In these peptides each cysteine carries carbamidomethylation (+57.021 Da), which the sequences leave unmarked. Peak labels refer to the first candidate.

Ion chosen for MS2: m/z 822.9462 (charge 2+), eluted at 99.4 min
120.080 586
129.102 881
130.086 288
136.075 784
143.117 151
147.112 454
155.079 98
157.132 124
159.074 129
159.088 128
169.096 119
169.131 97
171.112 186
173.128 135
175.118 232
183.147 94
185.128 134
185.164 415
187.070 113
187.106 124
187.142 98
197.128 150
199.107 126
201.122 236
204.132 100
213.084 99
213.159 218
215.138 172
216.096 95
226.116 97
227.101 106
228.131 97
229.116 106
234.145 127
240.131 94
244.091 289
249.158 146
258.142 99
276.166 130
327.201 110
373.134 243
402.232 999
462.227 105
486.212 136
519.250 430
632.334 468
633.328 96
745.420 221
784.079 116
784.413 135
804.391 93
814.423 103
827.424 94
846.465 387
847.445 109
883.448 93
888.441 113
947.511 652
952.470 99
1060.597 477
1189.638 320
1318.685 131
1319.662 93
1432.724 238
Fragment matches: 175.118 is y1 +R | 276.166 is y2 +T | 462.227 is y4 +GE | 519.250 is y5 +G | 632.334 is y6 +L | 745.420 is y7 +I | 846.465 is y8 +T | 947.511 is y9 +T | 1060.597 is y10 +L | 1189.638 is y11 +E | 1318.685 is y12 +E | 1432.724 is y13 +N | 213.159 is b2 +IV | 327.201 is b3 +N | 185.164 is a2 | 814.423 is parent-NH3^2 | 228.131 is int(LGG) | 244.091 is int(GGE) | 373.134 is int(NEE)
First choice: IVNEELTTILGGETR
Chance of being right: 0.99
Modified residues: none | Elemental formula: C70H121N19O26 | Calculated mass: 1643.8730 Da | Precursor error: +2.9 ppm | Matched intensity: 38% | Precursor neutral mass: 1643.878 Da

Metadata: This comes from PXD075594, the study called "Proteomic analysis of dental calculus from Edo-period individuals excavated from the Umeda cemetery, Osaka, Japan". Sample details: organism: Homo sapiens; material: dental calculus (archaeological). Digestion was done with trypsin. Mass spectrometer Q Exactive Plus, fragmentation HCD.